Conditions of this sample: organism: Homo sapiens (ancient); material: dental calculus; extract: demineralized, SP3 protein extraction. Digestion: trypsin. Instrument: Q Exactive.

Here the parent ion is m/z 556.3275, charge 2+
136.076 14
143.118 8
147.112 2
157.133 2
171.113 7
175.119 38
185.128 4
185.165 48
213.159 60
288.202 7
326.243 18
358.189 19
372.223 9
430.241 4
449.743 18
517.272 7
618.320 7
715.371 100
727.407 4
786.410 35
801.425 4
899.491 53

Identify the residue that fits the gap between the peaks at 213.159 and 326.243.
A residue mass of 113.084, that of leucine or isoleucine (L/I), matches the observed gap of 113.084.

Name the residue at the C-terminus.
R (arginine).

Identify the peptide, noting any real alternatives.
IVLAPTSPASR
Chance of being right: 0.99

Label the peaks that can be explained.
157.133  internal LA-CO
175.119  y1
185.128  internal LA
185.165  a2
213.159  b2
326.243  b3
358.189  y7²⁺
430.241  y4
517.272  y5
618.320  y6
715.371  y7
786.410  y8
899.491  y9

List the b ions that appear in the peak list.
b2 and b3.

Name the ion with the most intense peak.
Ion y7 is the peak at m/z 715.371: the last 7 residues (PTSPASR), charge 1+.

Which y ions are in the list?
y1, y4, y5, y6, y7, y8 and y9.

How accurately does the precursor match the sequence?
Calculated m/z: 556.3271; error: +0.7 ppm.